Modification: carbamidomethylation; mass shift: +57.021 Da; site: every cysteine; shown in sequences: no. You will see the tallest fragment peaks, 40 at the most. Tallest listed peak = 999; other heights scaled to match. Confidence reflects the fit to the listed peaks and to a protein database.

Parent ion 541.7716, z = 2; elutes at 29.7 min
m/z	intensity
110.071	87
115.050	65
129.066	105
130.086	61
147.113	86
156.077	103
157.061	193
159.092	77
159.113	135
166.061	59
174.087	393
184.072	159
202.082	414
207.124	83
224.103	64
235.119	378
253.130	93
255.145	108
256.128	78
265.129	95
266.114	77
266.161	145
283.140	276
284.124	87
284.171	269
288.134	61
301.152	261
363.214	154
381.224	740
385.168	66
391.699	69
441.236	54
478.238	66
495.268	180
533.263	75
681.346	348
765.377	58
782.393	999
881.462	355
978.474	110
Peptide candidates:
  NSVTWNPHK (99%)
Precursor mass error: -1.7 ppm; Intensity explained: 82%; Bond coverage: 7 of 8; Order not fixed by the main ion series: N1-S2
Ion assignments:
110.071 → Imm-H
130.086 → y1-NH3
147.113 → y1
159.092 → Imm-W
174.087 → a2
184.072 → b2-H2O
202.082 → b2
207.124 → PH-CO internal
235.119 → PH internal
266.161 → y2-H2O
283.140 → b3-H2O
284.124 → b3-NH3
284.171 → y2
288.134 → TW internal
301.152 → b3
363.214 → y3-H2O
381.224 → y3
385.168 → b4-NH3
391.699 → y6^2
441.236 → y7^2
478.238 → y4-NH3
495.268 → y4
533.263 → p-NH3^2
681.346 → y5
782.393 → y6
881.462 → y7

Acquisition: organism=Homo sapiens. Ion dissociation was performed by HCD.